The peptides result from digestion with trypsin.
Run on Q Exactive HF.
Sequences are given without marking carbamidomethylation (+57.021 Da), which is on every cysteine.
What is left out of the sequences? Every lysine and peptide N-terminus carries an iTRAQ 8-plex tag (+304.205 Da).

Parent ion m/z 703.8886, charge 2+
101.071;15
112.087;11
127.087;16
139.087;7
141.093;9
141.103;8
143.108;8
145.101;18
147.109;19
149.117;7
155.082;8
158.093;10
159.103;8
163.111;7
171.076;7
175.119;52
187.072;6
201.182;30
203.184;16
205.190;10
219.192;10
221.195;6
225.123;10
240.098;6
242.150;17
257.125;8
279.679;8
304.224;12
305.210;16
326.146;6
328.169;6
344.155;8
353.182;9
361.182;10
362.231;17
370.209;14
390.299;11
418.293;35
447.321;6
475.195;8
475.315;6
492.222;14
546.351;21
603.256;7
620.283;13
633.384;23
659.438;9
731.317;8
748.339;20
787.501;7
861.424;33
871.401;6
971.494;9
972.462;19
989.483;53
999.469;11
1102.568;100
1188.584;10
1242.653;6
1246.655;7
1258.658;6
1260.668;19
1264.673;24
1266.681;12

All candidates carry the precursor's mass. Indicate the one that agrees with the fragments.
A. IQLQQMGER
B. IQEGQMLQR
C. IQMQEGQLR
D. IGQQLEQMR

A, sequence IQLQQMGER. How many b and y ions match? 11 for A, 5 for B, 5 for C and 4 for D.

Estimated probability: 0.99
Peak identities: imm. Q (101.071) | imm. R-NH3 (112.087) | y1-NH3 (158.093) | y1 (175.119) | cleaved tag (305.210) | y3-NH3 (344.155) | y3 (361.182) | QLQ internal (370.209) | a1 (390.299) | b1 (418.293) | y4-NH3 (475.195) | y4 (492.222) | b2 (546.351) | y5-NH3 (603.256) | y5 (620.283) | b3 (659.438) | y6-NH3 (731.317) | y6 (748.339) | b4 (787.501) | y7 (861.424) | y8-NH3 (972.462) | y8 (989.483)